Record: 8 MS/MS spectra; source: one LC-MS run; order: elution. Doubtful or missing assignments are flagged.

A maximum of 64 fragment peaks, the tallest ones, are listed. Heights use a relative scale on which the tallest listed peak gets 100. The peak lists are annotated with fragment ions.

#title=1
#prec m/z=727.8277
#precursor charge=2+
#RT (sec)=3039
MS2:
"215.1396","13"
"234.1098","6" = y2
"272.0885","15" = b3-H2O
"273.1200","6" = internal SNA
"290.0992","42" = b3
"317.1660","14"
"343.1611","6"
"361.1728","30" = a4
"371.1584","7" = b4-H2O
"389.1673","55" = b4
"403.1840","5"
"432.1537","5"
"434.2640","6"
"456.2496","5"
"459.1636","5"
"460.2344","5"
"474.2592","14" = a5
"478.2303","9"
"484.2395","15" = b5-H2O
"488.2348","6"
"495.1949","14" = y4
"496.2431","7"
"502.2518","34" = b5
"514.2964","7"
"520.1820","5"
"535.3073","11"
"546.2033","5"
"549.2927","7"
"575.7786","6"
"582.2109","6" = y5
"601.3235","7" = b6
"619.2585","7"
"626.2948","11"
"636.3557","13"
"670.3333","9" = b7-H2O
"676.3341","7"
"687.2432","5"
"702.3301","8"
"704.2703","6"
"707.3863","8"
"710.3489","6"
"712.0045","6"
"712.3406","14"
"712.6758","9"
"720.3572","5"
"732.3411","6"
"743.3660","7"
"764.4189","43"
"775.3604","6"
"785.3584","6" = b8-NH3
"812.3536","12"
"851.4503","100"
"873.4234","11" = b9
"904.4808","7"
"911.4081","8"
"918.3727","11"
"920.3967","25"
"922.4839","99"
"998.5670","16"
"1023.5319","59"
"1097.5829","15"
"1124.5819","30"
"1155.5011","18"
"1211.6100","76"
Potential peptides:
1) SSDVIVSNASC[Carbamidomethyl]TTN (0.99)
Explained intensity: 27%; Backbone bonds with an ion: 7 of 13; Observed mass: 1453.641 Da

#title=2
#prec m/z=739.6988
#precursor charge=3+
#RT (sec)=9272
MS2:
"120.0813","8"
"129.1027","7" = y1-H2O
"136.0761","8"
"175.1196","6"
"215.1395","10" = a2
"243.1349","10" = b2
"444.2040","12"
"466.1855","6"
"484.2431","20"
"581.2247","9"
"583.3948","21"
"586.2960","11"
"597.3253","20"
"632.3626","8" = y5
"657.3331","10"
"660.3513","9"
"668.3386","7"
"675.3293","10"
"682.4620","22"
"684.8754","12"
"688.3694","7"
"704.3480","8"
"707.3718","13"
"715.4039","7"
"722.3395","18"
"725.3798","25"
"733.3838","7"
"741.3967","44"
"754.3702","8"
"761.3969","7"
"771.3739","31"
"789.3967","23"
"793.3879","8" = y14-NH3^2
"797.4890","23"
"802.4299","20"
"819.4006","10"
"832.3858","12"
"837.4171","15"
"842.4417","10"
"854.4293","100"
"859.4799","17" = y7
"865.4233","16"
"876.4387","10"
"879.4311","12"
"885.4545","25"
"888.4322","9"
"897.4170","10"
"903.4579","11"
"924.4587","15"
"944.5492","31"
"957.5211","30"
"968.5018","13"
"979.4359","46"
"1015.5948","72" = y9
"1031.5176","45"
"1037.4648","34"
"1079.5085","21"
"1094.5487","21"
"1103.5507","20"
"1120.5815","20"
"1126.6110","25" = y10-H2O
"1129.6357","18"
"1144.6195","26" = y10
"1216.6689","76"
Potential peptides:
1) LEEEIEEEAEGVQVDLEKK as its M+1 isotope (0.75)
Observed mass: 2216.075 Da (M+1 peak)

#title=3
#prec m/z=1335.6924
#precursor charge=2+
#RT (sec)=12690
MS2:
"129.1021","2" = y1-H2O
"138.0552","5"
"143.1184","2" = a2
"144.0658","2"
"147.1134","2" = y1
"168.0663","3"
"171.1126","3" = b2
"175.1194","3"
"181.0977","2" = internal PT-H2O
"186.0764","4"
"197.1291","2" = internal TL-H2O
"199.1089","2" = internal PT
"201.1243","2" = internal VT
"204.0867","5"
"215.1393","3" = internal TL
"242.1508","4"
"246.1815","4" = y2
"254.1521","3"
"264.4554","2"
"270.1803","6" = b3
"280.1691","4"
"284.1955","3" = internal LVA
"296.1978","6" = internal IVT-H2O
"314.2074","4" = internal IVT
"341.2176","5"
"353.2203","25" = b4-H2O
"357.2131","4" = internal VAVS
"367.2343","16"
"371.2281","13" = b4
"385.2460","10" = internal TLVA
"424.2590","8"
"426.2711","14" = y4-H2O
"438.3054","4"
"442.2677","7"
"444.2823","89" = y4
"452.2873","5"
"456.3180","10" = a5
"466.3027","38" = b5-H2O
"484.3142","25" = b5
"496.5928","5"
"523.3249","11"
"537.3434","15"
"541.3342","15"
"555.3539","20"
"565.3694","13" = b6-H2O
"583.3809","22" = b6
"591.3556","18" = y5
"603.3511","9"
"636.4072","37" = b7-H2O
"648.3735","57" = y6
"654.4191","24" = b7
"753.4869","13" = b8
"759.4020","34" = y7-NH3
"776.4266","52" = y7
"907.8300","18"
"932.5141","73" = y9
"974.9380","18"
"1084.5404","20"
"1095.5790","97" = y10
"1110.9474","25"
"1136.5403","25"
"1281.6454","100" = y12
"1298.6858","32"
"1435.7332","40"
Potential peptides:
1) GIVTLVAVSDQSAM[Oxidation]GEYGVQGFPTVK as its M+1 isotope (0.98)
Explained intensity: 71%; Backbone bonds with an ion: 16 of 25; Observed mass: 2669.370 Da (M+1 peak)

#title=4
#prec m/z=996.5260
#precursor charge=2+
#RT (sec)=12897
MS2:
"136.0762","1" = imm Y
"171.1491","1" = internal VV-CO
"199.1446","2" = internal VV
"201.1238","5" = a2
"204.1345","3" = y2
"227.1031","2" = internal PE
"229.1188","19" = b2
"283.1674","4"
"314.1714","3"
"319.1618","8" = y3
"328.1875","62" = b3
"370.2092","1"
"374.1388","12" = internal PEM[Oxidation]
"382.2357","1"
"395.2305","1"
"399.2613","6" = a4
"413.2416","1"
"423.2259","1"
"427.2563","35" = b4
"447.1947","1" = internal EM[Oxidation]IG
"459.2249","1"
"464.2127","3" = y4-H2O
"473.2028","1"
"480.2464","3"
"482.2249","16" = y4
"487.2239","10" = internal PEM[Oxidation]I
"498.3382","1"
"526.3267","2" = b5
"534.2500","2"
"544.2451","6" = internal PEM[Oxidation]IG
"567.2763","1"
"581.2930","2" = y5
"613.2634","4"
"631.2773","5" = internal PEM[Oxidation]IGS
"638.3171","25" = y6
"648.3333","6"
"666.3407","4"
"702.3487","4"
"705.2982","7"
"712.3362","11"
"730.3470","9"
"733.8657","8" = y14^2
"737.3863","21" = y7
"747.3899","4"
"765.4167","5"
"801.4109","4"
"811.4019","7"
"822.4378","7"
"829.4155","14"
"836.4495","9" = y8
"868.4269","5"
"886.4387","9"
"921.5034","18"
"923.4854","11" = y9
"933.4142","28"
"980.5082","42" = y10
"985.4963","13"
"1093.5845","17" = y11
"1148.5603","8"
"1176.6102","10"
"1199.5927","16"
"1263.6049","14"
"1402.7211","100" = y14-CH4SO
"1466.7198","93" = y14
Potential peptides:
1) DLVVVPEM[Oxidation]IGSVVGVYN[Deamidated]GK (0.98)
Explained intensity: 69%; Backbone bonds with an ion: 14 of 18; Organism: Toxoplasma gondii; Observed mass: 1991.037 Da

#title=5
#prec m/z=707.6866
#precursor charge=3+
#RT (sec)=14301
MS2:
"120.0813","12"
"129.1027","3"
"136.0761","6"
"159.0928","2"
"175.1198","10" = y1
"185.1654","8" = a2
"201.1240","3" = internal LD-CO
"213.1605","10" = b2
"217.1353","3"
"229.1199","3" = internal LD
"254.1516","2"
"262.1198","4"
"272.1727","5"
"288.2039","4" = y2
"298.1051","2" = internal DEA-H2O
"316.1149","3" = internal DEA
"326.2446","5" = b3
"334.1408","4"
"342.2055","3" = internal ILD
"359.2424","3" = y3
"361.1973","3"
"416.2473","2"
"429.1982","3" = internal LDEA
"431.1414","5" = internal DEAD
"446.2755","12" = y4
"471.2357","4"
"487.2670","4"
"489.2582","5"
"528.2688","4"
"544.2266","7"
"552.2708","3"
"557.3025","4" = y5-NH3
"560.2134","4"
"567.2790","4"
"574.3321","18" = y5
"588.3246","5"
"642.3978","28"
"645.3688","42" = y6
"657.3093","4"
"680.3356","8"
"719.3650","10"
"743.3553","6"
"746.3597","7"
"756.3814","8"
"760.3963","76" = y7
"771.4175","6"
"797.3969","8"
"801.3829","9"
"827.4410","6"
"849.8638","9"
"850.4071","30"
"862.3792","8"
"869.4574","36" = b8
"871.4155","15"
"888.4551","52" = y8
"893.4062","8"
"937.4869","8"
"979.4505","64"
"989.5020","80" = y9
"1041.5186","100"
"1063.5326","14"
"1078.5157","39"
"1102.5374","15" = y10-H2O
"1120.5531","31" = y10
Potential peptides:
1) IVILDEADMMTQDAQSALR as its M+1 isotope (0.99)
Explained intensity: 47%; Backbone bonds with an ion: 13 of 18; Organism: Toxoplasma gondii; Observed mass: 2120.038 Da (M+1 peak)

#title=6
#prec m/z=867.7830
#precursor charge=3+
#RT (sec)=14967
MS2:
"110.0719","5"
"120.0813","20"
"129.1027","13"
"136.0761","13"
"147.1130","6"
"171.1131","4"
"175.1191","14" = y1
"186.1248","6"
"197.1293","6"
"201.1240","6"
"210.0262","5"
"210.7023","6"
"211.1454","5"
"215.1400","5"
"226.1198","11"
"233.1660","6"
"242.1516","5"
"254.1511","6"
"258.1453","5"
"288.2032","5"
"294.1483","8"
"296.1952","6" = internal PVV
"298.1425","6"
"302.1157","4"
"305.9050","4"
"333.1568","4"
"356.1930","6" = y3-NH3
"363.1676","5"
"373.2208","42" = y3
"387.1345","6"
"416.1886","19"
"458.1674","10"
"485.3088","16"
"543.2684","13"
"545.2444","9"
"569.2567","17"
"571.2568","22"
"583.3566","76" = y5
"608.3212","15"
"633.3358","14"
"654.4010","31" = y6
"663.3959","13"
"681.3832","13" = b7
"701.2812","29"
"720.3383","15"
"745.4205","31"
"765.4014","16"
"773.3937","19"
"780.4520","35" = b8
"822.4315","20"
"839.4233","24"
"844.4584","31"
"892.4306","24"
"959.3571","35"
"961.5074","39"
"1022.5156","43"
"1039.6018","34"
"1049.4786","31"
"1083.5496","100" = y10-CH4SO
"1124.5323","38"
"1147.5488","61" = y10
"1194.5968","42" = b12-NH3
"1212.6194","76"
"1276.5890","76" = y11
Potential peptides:
1) EAGKPVVVATQMLESMM[Oxidation]QAPLPTR as its M+1 isotope (0.55)
2) EAGKPVVVATQMLESM[Oxidation]MQAPLPTR as its M+1 isotope (0.25)
3) EAGKPVVVATQ[Deamidated]MLESM[Oxidation]MQAPLPTR (0.10)
Organism: Toxoplasma gondii; Observed mass: 2600.327 Da (M+1 peak)

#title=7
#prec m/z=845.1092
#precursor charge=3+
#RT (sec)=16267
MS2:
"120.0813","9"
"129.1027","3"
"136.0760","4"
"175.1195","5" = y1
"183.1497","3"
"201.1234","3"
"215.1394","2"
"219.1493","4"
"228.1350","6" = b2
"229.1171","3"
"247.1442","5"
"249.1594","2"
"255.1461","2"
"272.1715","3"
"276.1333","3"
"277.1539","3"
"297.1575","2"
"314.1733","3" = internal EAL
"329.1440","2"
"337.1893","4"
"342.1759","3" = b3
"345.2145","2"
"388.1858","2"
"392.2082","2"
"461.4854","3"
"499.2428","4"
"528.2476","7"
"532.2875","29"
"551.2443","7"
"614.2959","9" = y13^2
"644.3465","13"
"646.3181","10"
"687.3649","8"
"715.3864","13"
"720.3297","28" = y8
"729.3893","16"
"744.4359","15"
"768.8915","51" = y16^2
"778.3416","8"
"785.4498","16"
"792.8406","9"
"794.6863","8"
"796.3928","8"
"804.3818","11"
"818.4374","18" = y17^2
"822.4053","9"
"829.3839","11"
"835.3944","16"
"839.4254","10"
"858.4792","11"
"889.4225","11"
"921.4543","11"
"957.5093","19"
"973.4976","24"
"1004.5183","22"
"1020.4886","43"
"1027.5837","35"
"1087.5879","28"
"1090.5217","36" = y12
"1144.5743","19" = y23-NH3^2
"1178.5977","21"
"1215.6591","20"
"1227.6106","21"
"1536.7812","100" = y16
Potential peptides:
1) VQNLQ[Deamidated]EALVPVLHAALDGGTSGGER as its M+1 isotope (0.35)
2) VQNLQEALVPVLHAALDGGTSGGER as its M+2 isotope (0.20)
3) VQN[Deamidated]LQEALVPVLHAALDGGTSGGER as its M+1 isotope (0.15)
The 1 Da shift has two readings: isotope or deamidation.
Observed mass: 2532.306 Da (M+1 peak)

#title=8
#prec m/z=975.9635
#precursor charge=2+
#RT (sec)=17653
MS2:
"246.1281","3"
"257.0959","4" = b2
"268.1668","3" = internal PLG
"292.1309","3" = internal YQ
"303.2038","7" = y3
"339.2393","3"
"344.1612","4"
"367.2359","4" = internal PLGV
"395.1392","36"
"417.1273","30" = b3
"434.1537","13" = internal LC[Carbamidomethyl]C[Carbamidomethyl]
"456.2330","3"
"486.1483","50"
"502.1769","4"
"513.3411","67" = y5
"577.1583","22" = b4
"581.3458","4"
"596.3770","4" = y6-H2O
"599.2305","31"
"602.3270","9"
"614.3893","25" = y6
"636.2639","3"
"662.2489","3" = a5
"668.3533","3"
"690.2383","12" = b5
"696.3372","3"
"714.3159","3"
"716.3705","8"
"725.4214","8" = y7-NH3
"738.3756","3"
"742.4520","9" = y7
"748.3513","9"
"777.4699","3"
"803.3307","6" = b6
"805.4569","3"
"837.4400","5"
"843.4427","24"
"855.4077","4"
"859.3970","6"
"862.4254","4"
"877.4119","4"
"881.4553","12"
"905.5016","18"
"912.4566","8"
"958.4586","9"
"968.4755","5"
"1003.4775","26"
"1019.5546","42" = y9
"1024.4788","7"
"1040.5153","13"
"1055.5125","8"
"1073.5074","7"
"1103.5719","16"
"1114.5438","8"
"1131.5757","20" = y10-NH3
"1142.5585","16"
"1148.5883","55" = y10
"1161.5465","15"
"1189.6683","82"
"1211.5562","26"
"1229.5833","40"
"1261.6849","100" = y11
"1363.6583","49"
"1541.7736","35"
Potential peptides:
1) C[Pyro-carbamidomethyl]LC[Carbamidomethyl]C[Carbamidomethyl]ILENYQTPLGVK (0.75)
Observed mass: 1949.912 Da

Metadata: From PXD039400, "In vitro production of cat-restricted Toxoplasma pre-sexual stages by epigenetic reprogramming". Species in the dataset: Homo sapiens and Toxoplasma gondii RH. Recorded for this sample: strain: RH AP2XII-1 mAID / AP2XI-2 mAID; material: infected human foreskin fibroblast cells; genotype: AP2XII-1 and AP2XI-2 conditional double knockdown (auxin-inducible degron); treatment: indole-3-acetic acid (AP2 depletion); time: 48 h; medium: DMEM with 10% fetal bovine serum. Protease used: trypsin. The instrument was Q Exactive HF.